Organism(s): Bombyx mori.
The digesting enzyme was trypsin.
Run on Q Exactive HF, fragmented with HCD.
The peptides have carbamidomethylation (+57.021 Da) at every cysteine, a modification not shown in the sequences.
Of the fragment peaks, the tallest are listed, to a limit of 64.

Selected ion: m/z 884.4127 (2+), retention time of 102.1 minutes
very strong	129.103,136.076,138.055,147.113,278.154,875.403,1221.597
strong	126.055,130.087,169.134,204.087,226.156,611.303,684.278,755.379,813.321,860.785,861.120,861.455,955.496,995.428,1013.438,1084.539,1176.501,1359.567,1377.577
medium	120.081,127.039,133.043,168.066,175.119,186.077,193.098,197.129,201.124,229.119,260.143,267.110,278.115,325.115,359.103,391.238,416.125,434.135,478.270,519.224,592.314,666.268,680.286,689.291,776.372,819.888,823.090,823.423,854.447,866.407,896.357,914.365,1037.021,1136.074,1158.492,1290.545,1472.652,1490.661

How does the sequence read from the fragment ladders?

The precursor m/z of 884.4127 at charge 2+ translates to a neutral mass of 1766.811 Da.

In the y series, reading runs from the C-terminus and begins at water plus a proton (19.018):
y1 147.113: +128.095 = K
y2 278.154: +131.041 = M
y3 391.238: +113.084 = L/I
y4 478.270: +87.032 = S
y5 592.314: +114.044 = N
y6 755.379: +163.065 = Y
y7 854.447: +99.068 = V
y8 955.496: +101.049 = T
y9 1084.539: +129.043 = E
y10 1221.597: +137.058 = H
Taking the last y ion from MH+ leaves 546.22 = a gap, not read here

Start at 1.007 (a proton) and follow the b series from the N-terminus:
b 434.135: +433.128 = a gap, not read here
b 684.278: +250.143 = tentatively H + L/I, order unknown
b 813.321: +129.043 = E
b 914.365: +101.044 = T
b 1013.438: +99.073 = V
b 1176.501: +163.063 = Y
b 1290.545: +114.044 = N
b 1377.577: +87.032 = S
b 1490.661: +113.084 = L/I
From the last b ion up to MH+ less water: 259.15 = tentatively K + M, order unknown

Between the cleavages of b 434.135 and y 1221.597, by the precursor mass: 113.09 = L/I

Result: (433.128 Da)LHETVYNSLMK, incomplete where a mass is shown. L stands for leucine or isoleucine, which have the same mass.

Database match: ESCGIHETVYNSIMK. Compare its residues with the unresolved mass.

433.128 = ESC[Carbamidomethyl]G (calculated 433.127)
Total: 1766.797 Da calculated, 1766.811 Da from the precursor.

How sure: very strong, 99%
Labelled peaks: 147.113 is y1 +K, 278.154 is y2 +M, 391.238 is y3 +I, 478.270 is y4 +S, 592.314 is y5 +N, 755.379 is y6 +Y, 854.447 is y7 +V, 955.496 is y8 +T, 1084.539 is y9 +E, 1221.597 is y10 +H, 611.303 is y10^2+, 776.372 is y13^2+ +CGI, 819.888 is y14^2+ +S, 434.135 is b4, 684.278 is b6 +IH, 813.321 is b7 +E, 914.365 is b8 +T, 1013.438 is b9 +V, 1176.501 is b10 +Y, 1290.545 is b11 +N, 1377.577 is b12 +S, 689.291 is b12^2+, 1490.661 is b13 +I, 129.103 is y1-18, 130.087 is y1-17, 260.143 is y2-18, 359.103 is b3-18, 416.125 is b4-18, 666.268 is b6-18, 896.357 is b8-18, 995.428 is b9-18, 1158.492 is b10-18, 1359.567 is b12-18, 680.286 is b12-18^2+, 1472.652 is b13-18, 875.403 is p-18^2+, 201.124 is internal TV, 267.110 is internal HE, 278.115 is internal YN, 133.043 is imm(C(cam)), 136.076 is imm(Y)